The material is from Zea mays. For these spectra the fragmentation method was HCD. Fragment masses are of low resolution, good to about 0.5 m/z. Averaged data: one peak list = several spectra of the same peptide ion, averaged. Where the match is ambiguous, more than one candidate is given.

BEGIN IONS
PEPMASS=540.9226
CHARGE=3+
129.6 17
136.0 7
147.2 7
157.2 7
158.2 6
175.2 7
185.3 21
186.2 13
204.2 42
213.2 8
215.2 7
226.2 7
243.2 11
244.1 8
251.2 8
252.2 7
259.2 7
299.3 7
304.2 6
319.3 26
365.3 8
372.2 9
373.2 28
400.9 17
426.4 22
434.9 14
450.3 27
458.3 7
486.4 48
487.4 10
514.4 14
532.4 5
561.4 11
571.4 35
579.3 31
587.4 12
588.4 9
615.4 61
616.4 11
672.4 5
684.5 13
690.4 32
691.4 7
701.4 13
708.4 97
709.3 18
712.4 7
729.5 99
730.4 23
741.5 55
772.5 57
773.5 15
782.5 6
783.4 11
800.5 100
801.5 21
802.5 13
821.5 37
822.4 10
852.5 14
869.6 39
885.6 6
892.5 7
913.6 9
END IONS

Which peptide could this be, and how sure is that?
RSELENAIEEMDGK
Match confidence: high, 99%
Not ruled out: n/a

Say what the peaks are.
147.2: y1; 204.2: y2; 319.3: y3; 365.3: b6 2+; 373.2: b3; 400.9: b7 2+; 450.3: y4; 458.3: a4; 486.4: b4; 487.4: b4 isotope; 561.4: y5-H2O; 579.3: y5; 587.4: a5; 615.4: b5; 616.4: b5 isotope; 690.4: y6-H2O; 701.4: a6; 708.4: y6; 712.4: b6-NH3; 729.5: b6; 730.4: b6 isotope; 782.5: b7-H2O; 783.4: b7-NH3; 800.5: b7; 801.5: b7 isotope; 821.5: y7; 822.4: y7 isotope; 892.5: y8; 913.6: b8

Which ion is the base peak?
At m/z 800.5: b7, corresponding to the first 7 residues (RSELENA), charge 1+.

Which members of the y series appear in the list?
y1, y2, y3, y4, y5, y6, y7 and y8.

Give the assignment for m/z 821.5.
The peak at m/z 821.5 comes from y7, that is, the last 7 residues (IEEMDGK), charge 1+.